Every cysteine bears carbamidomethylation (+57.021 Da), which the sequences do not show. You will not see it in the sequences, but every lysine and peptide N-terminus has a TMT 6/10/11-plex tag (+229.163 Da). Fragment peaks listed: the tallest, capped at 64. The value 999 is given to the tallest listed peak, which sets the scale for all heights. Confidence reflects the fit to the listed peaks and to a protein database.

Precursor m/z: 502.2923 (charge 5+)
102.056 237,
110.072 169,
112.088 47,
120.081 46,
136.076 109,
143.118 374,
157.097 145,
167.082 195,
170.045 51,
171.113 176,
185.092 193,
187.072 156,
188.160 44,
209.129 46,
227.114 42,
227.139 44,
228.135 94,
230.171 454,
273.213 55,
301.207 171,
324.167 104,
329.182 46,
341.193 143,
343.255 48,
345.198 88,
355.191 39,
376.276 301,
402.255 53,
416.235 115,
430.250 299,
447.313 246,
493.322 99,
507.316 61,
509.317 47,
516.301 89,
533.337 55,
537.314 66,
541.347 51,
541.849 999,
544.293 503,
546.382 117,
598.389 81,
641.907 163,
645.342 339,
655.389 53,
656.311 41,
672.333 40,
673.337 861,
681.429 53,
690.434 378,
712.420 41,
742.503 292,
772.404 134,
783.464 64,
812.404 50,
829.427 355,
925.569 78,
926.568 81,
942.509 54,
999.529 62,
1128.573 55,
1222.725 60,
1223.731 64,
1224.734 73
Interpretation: AENEVGIGEPSLPSRPVVAK
Assignment confidence: 99%
Runners-up: n/a
PTMs: only the fixed ones | Calculated mass: 2506.4161 Da | Precursor mass error: +3.6 ppm | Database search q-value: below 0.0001 | Neutral mass: 2506.425 Da
Assignments:
y1: 376.276
y2: 447.313
y3: 546.382
y5: 742.503
y7^2: 493.322
y8^2: 541.849
y9^2: 598.389
y10^2: 641.907
y11^2: 690.434
y13^2: 783.464
y17^3: 655.389
b1: 301.207
b2: 430.250
b3: 544.293
b4: 673.337
b5: 772.404
b6: 829.427
b7: 942.509
b8: 999.529
b9: 1128.573
y8-NH3^2: 533.337
y11-H2O^2: 681.429
b4-NH3: 656.311
b6-NH3: 812.404
a1: 273.213
a2: 402.255
a3: 516.301
a4: 645.342
int. GI-CO: 143.118
int. VG: 157.097
int. PS-H2O: 167.082
int. GI: 171.113
int. PS: 185.092
int. GE: 187.072
int. GIG: 228.135
int. PSR: 341.193
int. PSRPV: 537.314
imm(E): 102.056
imm(R-NH3): 112.088
whole tag: 230.171

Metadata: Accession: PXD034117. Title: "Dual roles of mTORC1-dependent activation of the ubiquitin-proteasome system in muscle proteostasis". Species sampled: Mus musculus. The sample: material: skeletal muscle. Protease for the digest: trypsin. Run on Q Exactive HF.